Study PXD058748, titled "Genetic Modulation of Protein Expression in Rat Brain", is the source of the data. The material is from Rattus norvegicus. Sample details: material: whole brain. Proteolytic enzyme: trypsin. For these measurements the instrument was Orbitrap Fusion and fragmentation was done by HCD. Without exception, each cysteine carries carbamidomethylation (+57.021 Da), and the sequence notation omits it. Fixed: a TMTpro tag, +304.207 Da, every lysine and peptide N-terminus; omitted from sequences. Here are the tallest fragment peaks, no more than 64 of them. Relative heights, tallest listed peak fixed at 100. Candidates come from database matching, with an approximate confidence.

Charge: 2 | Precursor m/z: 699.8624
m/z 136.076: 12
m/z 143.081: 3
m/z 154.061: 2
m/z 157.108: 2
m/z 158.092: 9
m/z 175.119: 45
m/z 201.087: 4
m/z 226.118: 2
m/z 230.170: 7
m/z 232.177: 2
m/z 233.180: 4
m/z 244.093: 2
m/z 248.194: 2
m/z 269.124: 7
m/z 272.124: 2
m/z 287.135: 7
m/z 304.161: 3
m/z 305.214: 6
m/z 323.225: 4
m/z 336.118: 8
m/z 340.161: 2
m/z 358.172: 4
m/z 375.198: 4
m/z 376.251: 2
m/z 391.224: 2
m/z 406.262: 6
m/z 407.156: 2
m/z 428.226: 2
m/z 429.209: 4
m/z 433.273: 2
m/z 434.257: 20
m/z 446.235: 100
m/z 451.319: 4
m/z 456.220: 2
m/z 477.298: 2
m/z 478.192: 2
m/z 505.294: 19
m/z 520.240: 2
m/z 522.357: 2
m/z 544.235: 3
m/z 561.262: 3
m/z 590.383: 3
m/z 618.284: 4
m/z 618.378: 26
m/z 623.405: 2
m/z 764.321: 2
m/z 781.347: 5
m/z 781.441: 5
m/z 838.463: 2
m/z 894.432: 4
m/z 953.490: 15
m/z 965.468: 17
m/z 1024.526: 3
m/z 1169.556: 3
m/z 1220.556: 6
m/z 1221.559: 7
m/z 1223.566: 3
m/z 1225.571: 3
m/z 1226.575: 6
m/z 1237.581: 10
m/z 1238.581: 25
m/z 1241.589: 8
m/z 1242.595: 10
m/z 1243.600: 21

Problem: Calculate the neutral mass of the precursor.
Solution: 1397.710 Da, found by subtracting 1.00728 from the m/z and multiplying the difference by 2.

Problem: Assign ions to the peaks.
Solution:
* 446.235 = y(4)
* 175.119 = y(1)
* 618.378 = b(3)
* 434.257 = b(1)
* 505.294 = b(2)
* 965.468 = y(9)
* 953.490 = b(6)
* 136.076 = immonium Y
* 158.092 = y(1)-NH3
* 336.118 = int YGD
* 287.135 = y(2)-NH3
* 305.214 = whole tag
* 406.262 = a(1)
* 781.441 = b(4)
* 781.347 = y(7)
* 358.172 = y(3)-NH3
* 375.198 = y(3)
* 429.209 = y(4)-NH3
* 201.087 = int AE
* 618.284 = y(6)
* 894.432 = y(8)
* 143.081 = int AA
* 561.262 = y(5)
* 590.383 = a(3)
* 304.161 = y(2)
* 1024.526 = b(7)
* 544.235 = y(5)-NH3
* 477.298 = a(2)
* 272.124 = int AAE
* 838.463 = b(5)
* 407.156 = int YGDA
* 244.093 = int GDA
* 428.226 = y(4)-H2O
* 157.108 = y(1)-H2O
* 764.321 = y(7)-NH3

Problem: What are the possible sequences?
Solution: EALYGDAAER (very strong)

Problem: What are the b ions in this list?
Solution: b1, b2, b3, b4, b5, b6 and b7.

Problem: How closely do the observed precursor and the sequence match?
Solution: Taking 699.8629 as the calculated m/z, the error equals -0.6 ppm.

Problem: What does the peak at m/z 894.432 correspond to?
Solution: m/z 894.432 is y(8): the last 8 residues (LYGDAAER), charge 1+.

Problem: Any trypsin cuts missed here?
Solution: Zero.